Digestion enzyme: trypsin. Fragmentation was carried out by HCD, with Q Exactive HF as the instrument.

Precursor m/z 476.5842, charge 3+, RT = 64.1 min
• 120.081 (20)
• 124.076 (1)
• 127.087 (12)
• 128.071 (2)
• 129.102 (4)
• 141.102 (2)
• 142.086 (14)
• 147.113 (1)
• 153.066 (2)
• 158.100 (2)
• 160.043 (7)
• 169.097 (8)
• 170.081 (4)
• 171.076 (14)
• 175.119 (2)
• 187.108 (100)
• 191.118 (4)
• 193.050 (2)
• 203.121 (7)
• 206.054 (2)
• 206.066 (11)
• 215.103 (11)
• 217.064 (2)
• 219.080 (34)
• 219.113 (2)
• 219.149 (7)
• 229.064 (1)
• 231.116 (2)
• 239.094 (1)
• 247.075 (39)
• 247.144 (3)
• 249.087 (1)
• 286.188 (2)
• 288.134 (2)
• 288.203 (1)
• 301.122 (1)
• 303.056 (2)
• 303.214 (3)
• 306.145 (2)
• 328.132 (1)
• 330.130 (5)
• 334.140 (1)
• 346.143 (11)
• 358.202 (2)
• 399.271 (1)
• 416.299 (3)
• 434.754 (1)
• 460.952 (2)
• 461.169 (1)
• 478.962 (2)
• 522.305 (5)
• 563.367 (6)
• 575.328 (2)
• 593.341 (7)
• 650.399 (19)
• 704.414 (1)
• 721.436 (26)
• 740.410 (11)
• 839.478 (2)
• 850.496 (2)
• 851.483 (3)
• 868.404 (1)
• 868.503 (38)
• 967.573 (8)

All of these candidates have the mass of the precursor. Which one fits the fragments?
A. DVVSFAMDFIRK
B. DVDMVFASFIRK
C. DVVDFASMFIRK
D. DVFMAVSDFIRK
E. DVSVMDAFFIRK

Answer: B
Ion types: b and y; matched: 5 for A, 12 for B, 5 for C, 5 for D and 5 for E.

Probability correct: 0.99
Matched peaks:
120.08: immonium F
129.10: y1-18
147.11: y1
187.11: a2
191.12: internal-FA-28
203.12: internal-MV-28
215.10: b2
219.08: internal-DM-28
219.11: internal-FA
219.15: internal-VF-28
231.12: internal-MV
247.08: internal-DM
247.14: internal-VF
286.19: y2-17
288.13: internal-FAS-18
303.21: y2
306.15: internal-FAS
330.13: b3
346.14: internal-VDM
399.27: y3-17
416.30: y3
434.75: y7^2+
461.17: b4
563.37: y4
650.40: y5
704.41: y6-17
721.44: y6
850.50: y7-18
851.48: y7-17
868.50: y7
967.57: y8